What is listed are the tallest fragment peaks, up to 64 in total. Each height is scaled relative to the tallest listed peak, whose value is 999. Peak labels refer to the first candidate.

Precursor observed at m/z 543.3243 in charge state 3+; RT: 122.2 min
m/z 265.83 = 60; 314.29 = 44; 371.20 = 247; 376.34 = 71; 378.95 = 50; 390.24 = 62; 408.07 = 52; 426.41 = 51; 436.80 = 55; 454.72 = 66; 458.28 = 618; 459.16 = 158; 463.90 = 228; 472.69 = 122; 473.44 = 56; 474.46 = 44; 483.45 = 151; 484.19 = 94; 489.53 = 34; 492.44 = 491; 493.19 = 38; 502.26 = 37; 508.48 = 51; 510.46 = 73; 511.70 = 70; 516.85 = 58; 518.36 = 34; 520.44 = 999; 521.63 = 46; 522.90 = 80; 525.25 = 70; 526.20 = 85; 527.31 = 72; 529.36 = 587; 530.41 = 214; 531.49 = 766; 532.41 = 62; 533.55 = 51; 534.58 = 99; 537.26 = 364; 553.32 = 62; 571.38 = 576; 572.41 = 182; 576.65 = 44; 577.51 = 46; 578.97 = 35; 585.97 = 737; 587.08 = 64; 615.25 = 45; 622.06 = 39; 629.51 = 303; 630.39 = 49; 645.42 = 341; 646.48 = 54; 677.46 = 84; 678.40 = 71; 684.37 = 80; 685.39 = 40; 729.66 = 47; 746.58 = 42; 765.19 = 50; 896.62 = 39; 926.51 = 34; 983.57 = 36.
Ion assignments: 371.20 = y3, 458.28 = y4, 571.38 = y5, 684.37 = y6, 983.57 = y9, 492.44 = y9^2, 645.42 = b4, 472.69 = b7^2, 529.36 = b8^2, 585.97 = b9^2, 629.51 = b10^2, 553.32 = y5-18, 483.45 = y9-18^2, 926.51 = b7-18, 463.90 = b7-18^2, 520.44 = b8-18^2, 537.26 = precursor-18^3, 459.16 = y4 isotope, 572.41 = y5 isotope, 646.48 = b4 isotope, 685.39 = y6 isotope
Proposed peptide: (tmt)-SQSLPTTLLSPVR - 99%
Molecular formula: C69[13C]4H127N18[15N]O22
Calculated monoisotopic mass: 1626.9508 Da
Precursor mass error: +0.2 ppm
From protein: Protein ITPRID2 (ITPRID2, P28290)
Location: 737-749
Neutral mass: 1626.951 Da

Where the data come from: The sample is from Homo sapiens. Reduction with DTT, chloroacetamide alkylation, trypsin digestion, C18 desalting, TMT10plex labeling, pooled, high-pH reversed-phase fractionation into 8 fractions; nano-LC C18 50 cm, Orbitrap Fusion, multinotch SPS-MS3 quantitation. The proteins were cleaved with trypsin. Instrument: Orbitrap Fusion (fragmentation by CID). The fragment scans are low resolution (about ±0.5 m/z).